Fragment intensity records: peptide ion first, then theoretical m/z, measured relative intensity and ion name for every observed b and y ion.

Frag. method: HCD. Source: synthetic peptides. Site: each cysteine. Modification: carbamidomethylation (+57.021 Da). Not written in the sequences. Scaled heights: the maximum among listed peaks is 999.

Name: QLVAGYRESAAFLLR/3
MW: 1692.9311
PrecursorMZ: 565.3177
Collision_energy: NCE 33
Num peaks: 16
175.119 100 y1
242.150 60 b2
288.203 30 y2
341.218 30 b3
401.287 40 y3
531.806 30 y9 2+
548.355 60 y4
613.338 60 y10 2+
619.393 60 y5
641.849 509 y11 2+
677.367 999 y12 2+
690.430 30 y6
726.902 969 y13 2+
777.462 40 y7
783.444 100 y14 2+
906.504 40 y8

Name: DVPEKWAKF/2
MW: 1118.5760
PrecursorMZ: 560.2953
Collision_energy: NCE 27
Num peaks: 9
166.086 20 y1
215.103 80 b2
294.181 20 y2
453.248 999 y7 2+
502.782 40 y8 2+
551.298 30 y4
679.393 20 y5
808.435 20 y6
905.488 180 y7

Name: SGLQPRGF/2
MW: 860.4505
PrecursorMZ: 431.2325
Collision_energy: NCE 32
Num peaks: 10
145.061 60 b2
166.086 120 y1
258.145 140 b3
359.206 20 y6 2+
379.209 40 y3
386.203 30 b4
476.262 999 y4
604.320 450 y5
717.404 80 y6
774.426 50 y7

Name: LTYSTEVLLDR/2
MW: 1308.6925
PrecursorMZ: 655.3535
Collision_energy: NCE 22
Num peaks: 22
175.119 80 y1
215.139 739 b2
290.146 200 y2
378.202 70 b3
403.230 310 y3
423.240 30 y7 2+
465.234 130 b4
516.314 370 y4
548.288 619 y9 2+
566.282 40 b5
598.812 140 y10 2+
615.382 350 y5
695.325 70 b6
744.425 350 y6
794.393 90 b7
845.473 430 y7
907.477 60 b8
932.505 689 y8
1020.561 30 b9
1095.568 999 y9
1135.588 10 b10
1196.616 130 y10